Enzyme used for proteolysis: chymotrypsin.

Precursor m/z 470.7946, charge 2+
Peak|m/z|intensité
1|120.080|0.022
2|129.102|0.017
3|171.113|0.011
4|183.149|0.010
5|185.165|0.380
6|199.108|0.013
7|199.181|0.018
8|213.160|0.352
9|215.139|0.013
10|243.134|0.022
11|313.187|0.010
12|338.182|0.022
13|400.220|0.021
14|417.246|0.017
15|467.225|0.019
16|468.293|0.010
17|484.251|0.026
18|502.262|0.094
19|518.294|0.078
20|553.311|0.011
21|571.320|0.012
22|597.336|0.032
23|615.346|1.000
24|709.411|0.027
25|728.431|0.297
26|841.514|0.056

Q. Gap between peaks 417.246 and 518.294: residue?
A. The match is threonine (T): gap 101.048, residue mass 101.048.

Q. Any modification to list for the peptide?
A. No, there is none to report.

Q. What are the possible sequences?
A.
  VLLPTREL (confident, 99%)

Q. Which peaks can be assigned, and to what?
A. 417.246 is y3; 518.294 is y4; 615.346 is y5; 728.431 is y6; 841.514 is y7; 213.160 is b2; 243.134 is y2-H2O; 400.220 is y3-NH3; 597.336 is y5-H2O; 185.165 is a2; 171.113 is int(PT-CO); 199.108 is int(PT); 468.293 is int(LPTR); 484.251 is int(PTRE)

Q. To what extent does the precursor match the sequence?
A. Theoretical m/z 470.7949; mass error -0.7 ppm.